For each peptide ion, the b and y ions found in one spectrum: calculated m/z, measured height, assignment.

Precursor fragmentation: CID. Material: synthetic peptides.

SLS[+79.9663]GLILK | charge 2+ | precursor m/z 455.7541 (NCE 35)
m=147.113 i=60 "y1"
m=201.123 i=330 "b2"
m=260.197 i=120 "y2"
m=355.696 i=999 "y6²⁺"
m=368.122 i=70 "b3"
m=373.281 i=100 "y3"
m=412.238 i=90 "y7²⁺"
m=425.143 i=20 "b4"
m=486.365 i=10 "y4"
m=538.227 i=30 "b5"
m=543.386 i=150 "y5"
m=651.311 i=30 "b6"
m=710.385 i=889 "y6"
m=764.395 i=30 "b7"

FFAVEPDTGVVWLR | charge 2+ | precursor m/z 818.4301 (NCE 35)
m=295.144 i=70 "b2"
m=366.181 i=120 "b3"
m=465.250 i=80 "b4"
m=474.282 i=70 "y3"
m=521.788 i=30 "y9²⁺"
m=573.351 i=60 "y4"
m=594.292 i=220 "b5"
m=671.362 i=60 "y12²⁺"
m=729.441 i=30 "y6"
m=830.488 i=30 "y7"
m=907.420 i=20 "b8"
m=945.515 i=10 "y8"
m=1042.568 i=999 "y9"
m=1063.510 i=40 "b10"
m=1162.578 i=60 "b11"
m=1171.611 i=390 "y10"
m=1270.679 i=100 "y11"
m=1341.716 i=60 "y12"
m=1348.657 i=20 "b12"
m=1461.741 i=10 "b13"

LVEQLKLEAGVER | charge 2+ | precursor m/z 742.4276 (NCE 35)
m=213.160 i=30 "b2"
m=304.162 i=76 "y2"
m=342.202 i=212 "b3"
m=356.224 i=15 "b6²⁺"
m=403.230 i=45 "y3"
m=412.766 i=15 "b7²⁺"
m=451.259 i=45 "y8²⁺"
m=460.251 i=197 "y4"
m=470.261 i=151 "b4"
m=507.801 i=30 "y9²⁺"
m=512.805 i=45 "b9²⁺"
m=531.289 i=439 "y5"
m=571.830 i=91 "y10²⁺"
m=583.345 i=257 "b5"
m=590.850 i=15 "b11²⁺"
m=636.351 i=757 "y11²⁺"
m=655.372 i=61 "b12²⁺"
m=660.331 i=560 "y6"
m=685.886 i=303 "y12²⁺"
m=711.440 i=136 "b6"
m=773.415 i=999 "y7"
m=824.524 i=212 "b7"
m=901.510 i=923 "y8"
m=953.567 i=212 "b8"
m=1014.594 i=409 "y9"
m=1024.604 i=91 "b9"
m=1081.625 i=30 "b10"
m=1142.653 i=151 "y10"
m=1180.694 i=45 "b11"
m=1271.695 i=242 "y11"
m=1309.736 i=76 "b12"

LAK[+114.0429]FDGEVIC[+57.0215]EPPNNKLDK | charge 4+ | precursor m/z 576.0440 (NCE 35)
m=185.128 i=50 "b2"
m=244.473 i=10 "y6³⁺"
m=262.140 i=20 "y2"
m=276.824 i=10 "y7³⁺"
m=345.184 i=40 "b5²⁺"
m=366.206 i=10 "y6²⁺"
m=373.695 i=30 "b6²⁺"
m=375.224 i=10 "y3"
m=405.533 i=100 "y10³⁺"
m=414.732 i=30 "y7²⁺"
m=427.266 i=70 "b3"
m=438.217 i=160 "b7²⁺"
m=443.227 i=669 "y11³⁺"
m=463.259 i=350 "y8²⁺"
m=476.250 i=559 "y12³⁺"
m=487.751 i=260 "b8²⁺"
m=503.319 i=40 "y4"
m=519.264 i=160 "y13³⁺"
m=527.780 i=120 "y9²⁺"
m=538.271 i=140 "y14³⁺"
m=544.293 i=250 "b9²⁺"
m=607.795 i=819 "y10²⁺"
m=617.362 i=30 "y5"
m=624.308 i=70 "b10²⁺"
m=625.637 i=50 "y16³⁺"
m=642.984 i=30 "b16³⁺"
m=664.337 i=999 "y11²⁺"
m=680.679 i=30 "b17³⁺"
m=688.829 i=40 "b11²⁺"
m=689.362 i=100 "b5"
m=706.349 i=799 "y17³⁺"
m=713.872 i=350 "y12²⁺"
m=719.021 i=20 "b18³⁺"
m=730.028 i=140 "y18³⁺"
m=731.405 i=60 "y6"
m=737.356 i=30 "b12²⁺"
m=746.383 i=40 "b6"
m=778.393 i=60 "y13²⁺"
m=806.904 i=110 "y14²⁺"
m=828.457 i=10 "y7"
m=842.904 i=10 "b14²⁺"
m=864.417 i=30 "y15²⁺"
m=875.426 i=210 "b7"
m=925.510 i=40 "y8"
m=937.951 i=10 "y16²⁺"
m=974.494 i=180 "b8"
m=1087.578 i=20 "b9"